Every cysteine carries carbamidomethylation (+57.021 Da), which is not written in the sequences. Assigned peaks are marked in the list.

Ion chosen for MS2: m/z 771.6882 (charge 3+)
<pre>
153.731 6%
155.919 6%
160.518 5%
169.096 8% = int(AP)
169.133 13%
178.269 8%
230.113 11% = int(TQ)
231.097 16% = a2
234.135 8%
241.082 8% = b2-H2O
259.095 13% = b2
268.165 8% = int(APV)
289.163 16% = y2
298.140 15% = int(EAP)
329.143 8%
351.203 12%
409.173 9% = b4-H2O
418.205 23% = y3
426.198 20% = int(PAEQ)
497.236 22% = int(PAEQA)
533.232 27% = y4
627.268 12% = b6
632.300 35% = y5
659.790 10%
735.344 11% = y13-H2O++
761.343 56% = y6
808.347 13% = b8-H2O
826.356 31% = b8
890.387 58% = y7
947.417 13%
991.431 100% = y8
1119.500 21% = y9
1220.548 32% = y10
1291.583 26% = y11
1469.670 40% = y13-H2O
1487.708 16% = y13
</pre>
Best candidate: EEAPAEQAPVATQTEEVDENR
Conf.: 0.99
Mods: none | Elemental formula: C94H149N27O41 | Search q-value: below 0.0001 | Organism: Staphylococcus aureus | Stretches of unproven order: A3-E6, Q7-A8, P9-V10, N20-R21

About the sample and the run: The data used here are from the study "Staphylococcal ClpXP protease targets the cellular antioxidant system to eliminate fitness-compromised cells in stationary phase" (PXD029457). Taxonomy: Staphylococcus aureus. Proteins were cut into peptides with trypsin. Tandem mass spectra were obtained on Orbitrap Fusion Lumos.